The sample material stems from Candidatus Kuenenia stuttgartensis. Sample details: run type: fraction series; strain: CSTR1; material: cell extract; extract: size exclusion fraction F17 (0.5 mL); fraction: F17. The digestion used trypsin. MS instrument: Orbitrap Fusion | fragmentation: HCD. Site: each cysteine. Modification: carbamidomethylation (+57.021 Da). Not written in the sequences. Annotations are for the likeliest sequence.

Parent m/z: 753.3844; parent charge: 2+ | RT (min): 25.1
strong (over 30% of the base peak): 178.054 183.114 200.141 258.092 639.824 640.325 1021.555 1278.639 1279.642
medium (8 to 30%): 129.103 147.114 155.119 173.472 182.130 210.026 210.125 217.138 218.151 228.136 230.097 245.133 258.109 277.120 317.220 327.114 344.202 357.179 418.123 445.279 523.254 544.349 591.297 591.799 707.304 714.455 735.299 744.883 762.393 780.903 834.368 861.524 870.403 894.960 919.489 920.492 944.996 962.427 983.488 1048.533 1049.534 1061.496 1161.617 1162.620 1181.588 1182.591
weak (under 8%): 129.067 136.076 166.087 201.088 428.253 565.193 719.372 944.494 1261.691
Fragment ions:
| m/z | ion |
|---|---|
| 147.114 | y1 +K |
| 218.151 | y2 +A |
| 317.220 | y3 +V |
| 445.279 | y4 +Q |
| 544.349 | y5 +V |
| 714.455 | y7 +GL |
| 861.524 | y8 +F |
| 1021.555 | y9 +C |
| 1181.588 | y10 +C |
| 591.297 | y10^2 |
| 1278.639 | y11 +P |
| 639.824 | y11^2 |
| 228.136 | b2 +QV |
| 962.427 | b8 |
| 1061.496 | b9 +V |
| 129.103 | y1-H2O |
| 428.253 | y4-NH3 |
| 210.125 | b2-H2O |
| 200.141 | a2 |
| 418.123 | internal PCC |
| 565.193 | internal PCCF |
| 735.299 | internal PCCFGL |
| 591.799 | y10^2+i |
| 640.325 | y11^2+i |
| 1182.591 | y10+i |
| 1279.642 | y11+i |
Rank 1: QVPCCFGLVQVAK (0.99)
Elemental formula: C66H108N18O18S2 | Calculated monoisotopic mass: 1504.7530 Da | Precursor error: +0.8 ppm | Matched intensity: 59% | Cleavages seen: 10 of 12 | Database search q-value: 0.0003 | Termini: one end was not made by the enzyme | Order not shown by the fragments: Q1-V2, G7-L8